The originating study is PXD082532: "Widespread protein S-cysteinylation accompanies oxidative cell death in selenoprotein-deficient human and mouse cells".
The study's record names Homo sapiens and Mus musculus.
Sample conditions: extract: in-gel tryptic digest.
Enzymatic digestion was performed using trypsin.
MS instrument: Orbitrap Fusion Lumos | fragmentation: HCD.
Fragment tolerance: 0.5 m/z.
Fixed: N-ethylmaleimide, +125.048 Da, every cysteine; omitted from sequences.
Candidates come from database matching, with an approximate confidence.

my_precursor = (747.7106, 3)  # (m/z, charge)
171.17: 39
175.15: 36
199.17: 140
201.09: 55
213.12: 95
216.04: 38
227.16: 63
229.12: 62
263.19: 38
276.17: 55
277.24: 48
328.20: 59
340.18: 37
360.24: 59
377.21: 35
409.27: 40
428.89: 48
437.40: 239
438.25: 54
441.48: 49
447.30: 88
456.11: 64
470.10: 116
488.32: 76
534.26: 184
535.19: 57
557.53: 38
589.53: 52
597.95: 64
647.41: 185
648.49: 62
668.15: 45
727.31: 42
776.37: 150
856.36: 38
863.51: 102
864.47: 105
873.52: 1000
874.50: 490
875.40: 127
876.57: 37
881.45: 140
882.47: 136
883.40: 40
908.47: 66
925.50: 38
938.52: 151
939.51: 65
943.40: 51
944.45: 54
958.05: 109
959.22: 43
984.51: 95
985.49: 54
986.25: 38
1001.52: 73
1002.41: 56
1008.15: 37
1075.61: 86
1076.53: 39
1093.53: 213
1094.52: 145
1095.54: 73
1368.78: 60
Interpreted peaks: a2 = 171.17, y1 = 175.15, b2 = 199.17, b7++ = 340.18, b4-NH3 = 409.27, y9++ = 437.40, y5 = 447.30, y6 = 534.26, y6 isotope = 535.19, y7 = 647.41, y7 isotope = 648.49, y8 = 776.37, b9-H2O = 863.51, b9-NH3 = 864.47, y9 = 873.52, y9 isotope = 874.50, b9 = 881.45, y18++ = 908.47, y10-NH3 = 984.51, y10-NH3 isotope = 985.49, y10 = 1001.52, y10 isotope = 1002.41, b11-H2O = 1075.61, b11 = 1093.53, b11 isotope = 1094.52, b13 = 1368.78
Possible peptides:
1. (+42.01)-VGVKPVGSDPDFQPELSGAGSR (prob. 99%)
Modifications: acetylation on the N-terminus | Elemental formula: C97H153N27O34 | Theoretical neutral mass: 2240.1073 Da | Precursor mass error: +1.2 ppm | Matched intensity: 63% | Bonds covered: 12 of 21 | Precursor neutral mass: 2240.110 Da | Residues whose order the peaks leave open: V1-G2, V3-K4, P5-G7, S8-D9, P10-D11, G18-S21